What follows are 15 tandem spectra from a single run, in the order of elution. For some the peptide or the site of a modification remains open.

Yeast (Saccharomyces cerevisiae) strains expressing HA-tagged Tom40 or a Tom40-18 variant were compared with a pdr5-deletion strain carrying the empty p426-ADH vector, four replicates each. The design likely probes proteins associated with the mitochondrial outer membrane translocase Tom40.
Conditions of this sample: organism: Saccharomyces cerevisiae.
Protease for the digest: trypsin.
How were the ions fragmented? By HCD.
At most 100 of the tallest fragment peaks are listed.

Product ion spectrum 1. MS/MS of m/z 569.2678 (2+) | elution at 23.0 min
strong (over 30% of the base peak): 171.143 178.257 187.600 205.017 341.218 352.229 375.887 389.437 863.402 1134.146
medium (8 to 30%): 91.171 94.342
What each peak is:
863.402	y8
Potential peptides: {"HHTSAEEAQK": "uncertain, 60%", "something else": "uncertain, 40%"}

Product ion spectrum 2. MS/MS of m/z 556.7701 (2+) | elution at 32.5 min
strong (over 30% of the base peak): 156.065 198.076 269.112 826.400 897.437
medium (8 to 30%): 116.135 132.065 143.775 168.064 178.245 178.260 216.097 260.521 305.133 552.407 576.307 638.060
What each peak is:
576.307	y5
826.400	y7 +SY
897.437	y8 +A
216.097	b2 +TN
Potential peptides: {"TNASYEGSKR": "probable, 90%"}
Modifications: none; Precursor mass error: -0.1 ppm; Explained intensity: 23%; Bond coverage: 3 of 9; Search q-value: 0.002

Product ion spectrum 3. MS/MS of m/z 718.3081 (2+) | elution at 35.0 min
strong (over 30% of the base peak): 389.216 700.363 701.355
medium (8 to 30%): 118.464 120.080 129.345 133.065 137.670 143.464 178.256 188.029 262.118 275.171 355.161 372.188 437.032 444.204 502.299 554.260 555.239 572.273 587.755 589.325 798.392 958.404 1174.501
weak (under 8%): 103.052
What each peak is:
958.404	y8
1174.501	y10 +SE
587.755	y10²⁺
262.118	b2 +FN
120.080	F immonium
Potential peptides: {"FNSEENHQDTSK": "uncertain, 60%", "something else": "uncertain, 40%"}

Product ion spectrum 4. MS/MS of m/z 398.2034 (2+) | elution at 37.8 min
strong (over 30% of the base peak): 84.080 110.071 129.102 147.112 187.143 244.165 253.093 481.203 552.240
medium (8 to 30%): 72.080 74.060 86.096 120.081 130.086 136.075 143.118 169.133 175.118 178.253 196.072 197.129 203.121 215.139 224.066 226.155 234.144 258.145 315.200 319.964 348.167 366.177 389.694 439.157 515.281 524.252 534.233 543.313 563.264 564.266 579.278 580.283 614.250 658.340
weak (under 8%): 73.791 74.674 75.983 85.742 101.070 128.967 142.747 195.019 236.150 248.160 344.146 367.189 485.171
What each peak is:
147.112	y1 +K
244.165	y2 +P
315.200	y3 +A
543.313	y5 +ID
658.340	y6 +D
253.093	b2 +HD
366.177	b3 +I
481.203	b4 +D
552.240	b5 +A
129.102	y1-H2O
130.086	y1-NH3
226.155	y2-H2O
348.167	b3-H2O
534.233	b5-H2O
389.694	p-NH3²⁺
344.146	internal DID
84.080	K-NH3 immonium
86.096	L/I immonium
110.071	H immonium
Potential peptides: {"HDIDAPK": "secure, 99%"}
Modifications: none; Precursor mass error: -0.0 ppm; Explained intensity: 57%; Bond coverage: 6 of 6; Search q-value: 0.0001

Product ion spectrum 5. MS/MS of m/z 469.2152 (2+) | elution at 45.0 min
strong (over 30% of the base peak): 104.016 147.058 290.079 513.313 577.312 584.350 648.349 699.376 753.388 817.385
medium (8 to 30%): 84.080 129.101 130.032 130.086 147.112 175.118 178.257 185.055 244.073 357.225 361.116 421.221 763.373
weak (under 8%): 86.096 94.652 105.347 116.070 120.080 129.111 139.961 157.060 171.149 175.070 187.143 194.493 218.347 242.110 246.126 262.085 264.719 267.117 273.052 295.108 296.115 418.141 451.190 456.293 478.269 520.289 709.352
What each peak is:
175.118	y1 +R
421.221	y3 +VM[+15.9949]
520.289	y4 +V
577.312	y5 +G
648.349	y6 +A
763.373	y7 +D
290.079	b2 +C[+71.0371]D
361.116	b3 +A
418.141	b4 +G
357.225	y3-CH4SO
456.293	y4-CH4SO
513.313	y5-CH4SO
584.350	y6-CH4SO
699.376	y7-CH4SO
147.058	a1
262.085	a2
Potential peptides: {"C[+71.0371]DAGVVM[+15.9949]R": "probable, 90%"}

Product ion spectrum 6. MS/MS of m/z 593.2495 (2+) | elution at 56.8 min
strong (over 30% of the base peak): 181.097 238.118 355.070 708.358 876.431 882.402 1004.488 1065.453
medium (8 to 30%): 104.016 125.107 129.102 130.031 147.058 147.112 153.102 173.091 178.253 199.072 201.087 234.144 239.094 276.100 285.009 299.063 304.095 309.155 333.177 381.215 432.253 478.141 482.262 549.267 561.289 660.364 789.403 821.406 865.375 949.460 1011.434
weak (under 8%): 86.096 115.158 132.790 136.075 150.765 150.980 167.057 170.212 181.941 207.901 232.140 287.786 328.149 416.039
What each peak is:
147.112	y1 +K
234.144	y2 +S
381.215	y3 +F
482.262	y4 +T
708.358	y6 +PE
882.402	y7 +C[+71.0371]
1011.434	y8 +E
304.095	b2 +C[+71.0371]E
478.141	b3 +C[+71.0371]
129.102	y1-H2O
865.375	y7-NH3
147.058	a1
276.100	a2
328.149	internal PET
Potential peptides: {"C[+71.0371]EC[+71.0371]PETFSK": "probable, 90%"}

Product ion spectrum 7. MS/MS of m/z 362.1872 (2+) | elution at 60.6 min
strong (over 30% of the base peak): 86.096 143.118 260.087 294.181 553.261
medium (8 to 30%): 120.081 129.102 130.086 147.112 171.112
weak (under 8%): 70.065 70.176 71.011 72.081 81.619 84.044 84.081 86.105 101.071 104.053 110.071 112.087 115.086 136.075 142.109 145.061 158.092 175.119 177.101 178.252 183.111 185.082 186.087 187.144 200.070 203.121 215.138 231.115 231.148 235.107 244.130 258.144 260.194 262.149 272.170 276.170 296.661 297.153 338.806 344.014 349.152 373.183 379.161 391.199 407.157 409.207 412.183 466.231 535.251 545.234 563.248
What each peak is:
147.112	y1 +K
294.181	y2 +F
409.207	y3 +D
466.231	y4 +G
553.261	y5 +S
171.112	b2 +GL
258.144	b3 +S
129.102	y1-H2O
130.086	y1-NH3
276.170	y2-H2O
391.199	y3-H2O
535.251	y5-H2O
297.153	b4-H2O
412.183	b5-H2O
143.118	a2
145.061	internal SG
260.087	internal SGD
407.157	internal SGDF
84.081	K-NH3 immonium
86.096	L/I immonium
120.081	F immonium
Potential peptides: {"GLSGDFK": "secure, 99%"}
Modifications: none; Precursor mass error: -0.1 ppm; Explained intensity: 81%; Bond coverage: 5 of 6; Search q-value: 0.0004

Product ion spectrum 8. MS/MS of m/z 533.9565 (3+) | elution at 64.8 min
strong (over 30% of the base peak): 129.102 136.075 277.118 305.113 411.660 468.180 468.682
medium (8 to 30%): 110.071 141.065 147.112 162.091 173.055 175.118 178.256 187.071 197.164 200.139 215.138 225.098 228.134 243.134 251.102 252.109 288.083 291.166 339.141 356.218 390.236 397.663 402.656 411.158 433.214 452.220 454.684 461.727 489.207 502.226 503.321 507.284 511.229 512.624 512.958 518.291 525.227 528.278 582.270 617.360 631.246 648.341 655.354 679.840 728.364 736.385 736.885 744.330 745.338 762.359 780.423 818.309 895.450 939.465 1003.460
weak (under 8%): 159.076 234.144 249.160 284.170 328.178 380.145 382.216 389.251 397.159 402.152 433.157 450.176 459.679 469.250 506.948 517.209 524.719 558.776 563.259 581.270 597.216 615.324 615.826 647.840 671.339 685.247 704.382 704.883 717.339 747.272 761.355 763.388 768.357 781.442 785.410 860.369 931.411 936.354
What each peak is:
175.118	y1 +R
389.251	y3 +TI
518.291	y4 +E
655.354	y5 +H
328.178	y5²⁺
1003.460	y8 +NSM(ox)
502.226	y8²⁺
558.776	y9²⁺ +I
615.324	y10²⁺ +L
679.840	y11²⁺ +E
736.385	y12²⁺ +L
356.218	b6²⁺
939.465	y8-CH4SO
647.840	y11-CH4SO²⁺
671.339	y11-NH3²⁺
704.382	y12-CH4SO²⁺
234.144	b4-NH3²⁺
781.442	b7-NH3
512.624	p-CH4SO³⁺
528.278	p-NH3³⁺
110.071	H immonium
512.958	p-CH4SO³⁺ iso1
615.826	y10²⁺ iso1
648.341	y11-CH4SO²⁺ iso1
704.883	y12-CH4SO²⁺ iso1
736.885	y12²⁺ iso1
Potential peptides: {"KLELINSM(ox)HETIR": "probable, 90%"}
Modifications: oxidation on M8; Precursor mass error: +1.7 ppm; Explained intensity: 22%; Bond coverage: 10 of 12; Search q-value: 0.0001

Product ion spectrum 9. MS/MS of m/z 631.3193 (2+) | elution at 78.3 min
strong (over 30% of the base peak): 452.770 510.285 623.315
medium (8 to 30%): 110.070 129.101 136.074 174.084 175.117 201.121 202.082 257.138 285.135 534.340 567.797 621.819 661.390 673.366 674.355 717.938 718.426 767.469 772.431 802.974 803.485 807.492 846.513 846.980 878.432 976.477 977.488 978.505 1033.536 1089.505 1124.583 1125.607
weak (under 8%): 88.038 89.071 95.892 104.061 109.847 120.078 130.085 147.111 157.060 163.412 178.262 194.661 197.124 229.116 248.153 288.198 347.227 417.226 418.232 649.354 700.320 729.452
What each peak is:
175.117	y1 +R
288.198	y2 +L
878.432	y7
977.488	y8 +V
1124.583	y9 +F
285.135	b2 +HF
257.138	a2
110.070	H immonium
120.078	F immonium
Potential peptides: {"HFVSETWSLR": "secure, 98%"}
Modifications: none; Precursor mass error: -0.9 ppm; Explained intensity: 18%; Bond coverage: 5 of 9; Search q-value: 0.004

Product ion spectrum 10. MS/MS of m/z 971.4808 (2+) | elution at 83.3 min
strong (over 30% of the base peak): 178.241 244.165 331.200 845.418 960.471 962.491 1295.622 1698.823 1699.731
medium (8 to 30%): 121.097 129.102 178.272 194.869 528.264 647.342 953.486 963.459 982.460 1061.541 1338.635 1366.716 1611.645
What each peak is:
244.165	y2 +PK
331.200	y3 +S
647.342	y7
960.471	b8
1061.541	b9 +T
1295.622	b11 +YA
1698.823	b16
129.102	y1-H2O
962.491	p-H2O²⁺
Potential peptides: {"REEIFGLDTYAAGSTSPK": "probable, 90%"}
Modifications: none; Precursor mass error: -0.5 ppm; Explained intensity: 53%; Bond coverage: 5 of 17; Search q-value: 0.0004

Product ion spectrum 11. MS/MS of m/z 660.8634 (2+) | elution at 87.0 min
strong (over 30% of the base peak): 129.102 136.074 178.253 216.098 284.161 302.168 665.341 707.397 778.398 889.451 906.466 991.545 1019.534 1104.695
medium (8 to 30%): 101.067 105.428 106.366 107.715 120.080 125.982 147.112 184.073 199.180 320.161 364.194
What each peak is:
147.112	y1 +K
665.341	y6
778.398	y7 +I
906.466	y8 +Q
1019.534	y9 +I
302.168	b3 +STL
129.102	y1-H2O
889.451	y8-NH3
284.161	b3-H2O
Potential peptides: {"STLIQIC[+71.0371]IGSSK": "probable, 90%"}

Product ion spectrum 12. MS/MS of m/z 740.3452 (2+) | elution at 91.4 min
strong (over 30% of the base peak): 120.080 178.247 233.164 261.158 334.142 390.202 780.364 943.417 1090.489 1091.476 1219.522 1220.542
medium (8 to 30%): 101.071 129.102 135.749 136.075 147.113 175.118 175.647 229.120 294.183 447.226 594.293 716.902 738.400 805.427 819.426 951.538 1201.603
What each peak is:
147.113	y1 +K
594.293	y5
780.364	y7 +AD
943.417	y8 +Y
1090.489	y9 +F
1219.522	y10 +E
261.158	b2 +LF
390.202	b3 +E
129.102	y1-H2O
233.164	a2
120.080	F immonium
136.075	Y immonium
Potential peptides: {"LFEFYADC[+71.0371]SSVK": "probable, 90%"}

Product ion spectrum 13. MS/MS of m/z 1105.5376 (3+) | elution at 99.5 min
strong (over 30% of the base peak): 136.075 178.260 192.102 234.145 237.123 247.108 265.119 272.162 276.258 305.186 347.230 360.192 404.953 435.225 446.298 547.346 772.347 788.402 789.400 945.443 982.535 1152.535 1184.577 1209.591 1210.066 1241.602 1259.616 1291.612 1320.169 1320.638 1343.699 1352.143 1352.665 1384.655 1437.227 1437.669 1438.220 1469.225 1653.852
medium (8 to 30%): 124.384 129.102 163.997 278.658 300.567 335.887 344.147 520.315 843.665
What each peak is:
234.145	y2 +SK
347.230	y3 +L
446.298	y4 +V
547.346	y5 +T
1291.612	y22²⁺
265.119	b2 +YT
435.225	b4 +IG
129.102	y1-H2O
1259.616	y22-CH4SO²⁺
247.108	b2-H2O
360.192	b3-H2O
237.123	a2
272.162	internal TIG
136.075	Y immonium
Potential peptides: {"YTIGLGQTNM(ox)SFVNDREDIYSM(ox)SLTVLSK": "probable, 90%"}
Modifications: oxidation on M10 and oxidation on M22; Precursor mass error: +1.9 ppm; Explained intensity: 35%; Bond coverage: 7 of 28; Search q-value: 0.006

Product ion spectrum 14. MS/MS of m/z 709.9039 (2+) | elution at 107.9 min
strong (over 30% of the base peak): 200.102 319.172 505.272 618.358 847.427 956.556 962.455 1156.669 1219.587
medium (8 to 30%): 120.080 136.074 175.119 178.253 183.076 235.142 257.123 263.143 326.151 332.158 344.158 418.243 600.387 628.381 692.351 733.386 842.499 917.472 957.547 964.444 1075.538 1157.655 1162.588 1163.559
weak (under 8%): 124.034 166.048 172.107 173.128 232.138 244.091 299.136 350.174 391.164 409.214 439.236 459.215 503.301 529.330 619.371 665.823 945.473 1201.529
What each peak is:
175.119	y1 +R
600.387	y5
842.499	y7 +EI
956.556	y8 +N
1156.669	y10 +SI
628.381	y11²⁺ +V
263.143	b2 +YV
350.174	b3 +S
619.371	y11-H2O²⁺
332.158	b3-H2O
235.142	a2
136.074	Y immonium
Potential peptides: {"YVSINEIAQLLR": "secure, 99%"}
Modifications: none; Precursor mass error: +0.2 ppm; Explained intensity: 21%; Bond coverage: 7 of 11; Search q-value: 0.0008

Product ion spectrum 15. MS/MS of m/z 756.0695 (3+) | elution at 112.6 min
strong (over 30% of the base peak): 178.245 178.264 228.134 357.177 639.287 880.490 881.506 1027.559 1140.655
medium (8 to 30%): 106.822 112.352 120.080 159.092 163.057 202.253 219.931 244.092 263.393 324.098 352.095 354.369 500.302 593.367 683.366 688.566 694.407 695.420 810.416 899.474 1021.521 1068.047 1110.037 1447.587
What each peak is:
593.367	y5
694.407	y6 +T
880.490	y7 +W
1027.559	y8 +F
1140.655	y9 +L
228.134	b2 +IN
357.177	b3 +E
810.416	b7
1068.047	y18-H2O²⁺
244.092	internal NE
120.080	F immonium
159.092	W immonium
Potential peptides: {"INELPGWSQTLFWTVYALK": "probable, 90%"}
Modifications: none; Precursor mass error: +1.4 ppm; Explained intensity: 46%; Bond coverage: 8 of 18; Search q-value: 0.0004